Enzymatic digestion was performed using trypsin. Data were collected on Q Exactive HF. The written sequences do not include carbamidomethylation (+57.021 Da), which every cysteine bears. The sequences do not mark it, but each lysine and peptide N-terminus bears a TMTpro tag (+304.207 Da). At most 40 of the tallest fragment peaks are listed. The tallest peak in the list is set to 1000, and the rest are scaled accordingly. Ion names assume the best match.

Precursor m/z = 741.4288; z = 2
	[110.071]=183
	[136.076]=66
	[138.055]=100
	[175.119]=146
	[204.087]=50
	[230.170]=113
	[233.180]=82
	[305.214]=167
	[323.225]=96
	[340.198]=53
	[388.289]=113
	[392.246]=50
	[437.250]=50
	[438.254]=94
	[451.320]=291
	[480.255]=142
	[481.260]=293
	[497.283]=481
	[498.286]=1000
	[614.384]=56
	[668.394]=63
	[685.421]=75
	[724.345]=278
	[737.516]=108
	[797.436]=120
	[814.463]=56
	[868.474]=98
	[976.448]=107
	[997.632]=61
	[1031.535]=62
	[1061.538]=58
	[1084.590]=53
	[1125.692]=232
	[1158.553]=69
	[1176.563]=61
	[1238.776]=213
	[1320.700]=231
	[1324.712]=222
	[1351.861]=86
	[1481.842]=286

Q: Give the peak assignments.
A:
* 136.076 = Imm-Y
* 305.214 = cleaved tag
* 392.246 = b1
* 451.320 = y1
* 614.384 = y2
* 668.394 = b3
* 685.421 = y3
* 797.436 = b4
* 814.463 = y4
* 868.474 = b5
* 1031.535 = b6
* 1481.842 = p

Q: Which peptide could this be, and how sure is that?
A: {"SYLEAYK": "almost certain, 99%"}